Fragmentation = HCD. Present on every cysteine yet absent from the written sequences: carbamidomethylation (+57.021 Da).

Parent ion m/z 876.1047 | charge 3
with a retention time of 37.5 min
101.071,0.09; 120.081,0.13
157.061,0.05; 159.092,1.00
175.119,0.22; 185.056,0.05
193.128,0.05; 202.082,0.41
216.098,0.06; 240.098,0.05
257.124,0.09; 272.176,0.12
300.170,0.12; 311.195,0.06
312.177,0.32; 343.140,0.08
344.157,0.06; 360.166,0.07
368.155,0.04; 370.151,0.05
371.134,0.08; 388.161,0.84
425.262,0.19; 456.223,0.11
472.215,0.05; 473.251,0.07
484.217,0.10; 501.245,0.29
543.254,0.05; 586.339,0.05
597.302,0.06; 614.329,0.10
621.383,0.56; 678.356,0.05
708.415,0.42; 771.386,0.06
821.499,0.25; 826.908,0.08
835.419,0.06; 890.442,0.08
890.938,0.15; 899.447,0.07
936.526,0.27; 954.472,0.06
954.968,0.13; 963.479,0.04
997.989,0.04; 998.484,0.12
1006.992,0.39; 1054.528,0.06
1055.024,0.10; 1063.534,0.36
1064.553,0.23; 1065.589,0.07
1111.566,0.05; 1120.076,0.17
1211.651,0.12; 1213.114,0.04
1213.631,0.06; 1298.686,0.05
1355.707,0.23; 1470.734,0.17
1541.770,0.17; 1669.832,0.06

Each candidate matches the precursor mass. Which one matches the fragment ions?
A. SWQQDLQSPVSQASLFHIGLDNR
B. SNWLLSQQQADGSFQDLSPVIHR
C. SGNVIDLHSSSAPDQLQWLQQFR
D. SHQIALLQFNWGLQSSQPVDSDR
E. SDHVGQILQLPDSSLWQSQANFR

(B)
Count of matched b and y ions: 1 for A, 27 for B, 1 for C, 1 for D and 1 for E.

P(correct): 0.99
Explained peaks:
159.09  W immonium
388.16  b3
621.38  y5
708.42  y6
202.08  b2
1006.99  y18^2+
1063.53  y19^2+
312.18  y2
501.25  b4
936.53  y8
821.50  y7
1355.71  y12
175.12  y1
425.26  y3
1120.08  y20^2+
1541.77  y14
1470.73  y13
890.94  y16-NH3^2+
120.08  F immonium
954.97  y17-NH3^2+
1211.65  y10
272.18  int(WL-CO)
300.17  int(WL)
998.48  y18-NH3^2+
456.22  int(QQQA)
614.33  b5
1055.02  y19-NH3^2+
484.22  b4-NH3
101.07  Q immonium
257.12  int(QQ)
890.44  y16-H2O^2+
826.91  y15-NH3^2+
371.13  b3-NH3
899.45  y16^2+
360.17  a3
473.25  a4
216.10  int(SQ)
954.47  y17-H2O^2+
344.16  int(SQQ)
1669.83  y15
771.39  y14^2+
835.42  y15^2+
311.20  y5^2+
1054.53  y19-H2O^2+
597.30  b5-NH3
1298.69  y11
678.36  y12^2+
370.15  b3-H2O
185.06  b2-NH3
1111.57  y20-NH3^2+
586.34  a5
472.22  int(SQQQ)
963.48  y17^2+
997.99  y18-H2O^2+
1213.11  y21^2+